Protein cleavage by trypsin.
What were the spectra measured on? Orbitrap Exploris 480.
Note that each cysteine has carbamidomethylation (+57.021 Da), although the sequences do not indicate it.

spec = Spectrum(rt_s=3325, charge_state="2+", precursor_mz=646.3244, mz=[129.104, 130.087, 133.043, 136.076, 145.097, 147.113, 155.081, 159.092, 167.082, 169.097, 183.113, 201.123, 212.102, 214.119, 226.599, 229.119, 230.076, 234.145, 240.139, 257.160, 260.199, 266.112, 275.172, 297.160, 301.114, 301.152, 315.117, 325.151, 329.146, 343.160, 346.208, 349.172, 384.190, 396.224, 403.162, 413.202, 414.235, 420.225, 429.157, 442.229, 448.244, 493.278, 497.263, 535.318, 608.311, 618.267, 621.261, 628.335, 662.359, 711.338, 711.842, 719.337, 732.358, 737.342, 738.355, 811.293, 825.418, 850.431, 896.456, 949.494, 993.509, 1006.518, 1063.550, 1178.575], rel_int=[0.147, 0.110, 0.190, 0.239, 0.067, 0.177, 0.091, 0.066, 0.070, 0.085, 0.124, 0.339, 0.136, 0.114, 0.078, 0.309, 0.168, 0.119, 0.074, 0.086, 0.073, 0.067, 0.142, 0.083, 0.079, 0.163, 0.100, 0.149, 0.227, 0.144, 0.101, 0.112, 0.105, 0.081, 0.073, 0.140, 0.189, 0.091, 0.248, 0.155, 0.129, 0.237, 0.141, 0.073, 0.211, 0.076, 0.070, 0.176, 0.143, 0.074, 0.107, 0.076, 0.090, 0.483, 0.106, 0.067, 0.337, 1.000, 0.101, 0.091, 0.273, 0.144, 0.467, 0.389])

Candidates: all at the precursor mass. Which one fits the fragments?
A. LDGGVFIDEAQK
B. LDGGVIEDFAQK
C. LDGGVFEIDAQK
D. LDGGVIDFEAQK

LDGGVIEDFAQK, option B. Looking at matched b and y ions, we get 11 for A, 14 for B, 11 for C and 12 for D.

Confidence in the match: 90%
Annotation: 147.113 -> y1, 275.172 -> y2, 346.208 -> y3, 493.278 -> y4, 608.311 -> y5, 737.342 -> y6, 850.431 -> y7, 949.494 -> y8, 1006.518 -> y9, 1063.550 -> y10, 1178.575 -> y11, 229.119 -> b2, 343.160 -> b4, 442.229 -> b5, 129.104 -> y1-H2O, 130.087 -> y1-NH3, 257.160 -> y2-H2O, 719.337 -> y6-H2O, 325.151 -> b4-H2O, 201.123 -> a2, 414.235 -> a5, 214.119 -> int GGV, 230.076 -> int DGG, 329.146 -> int DGGV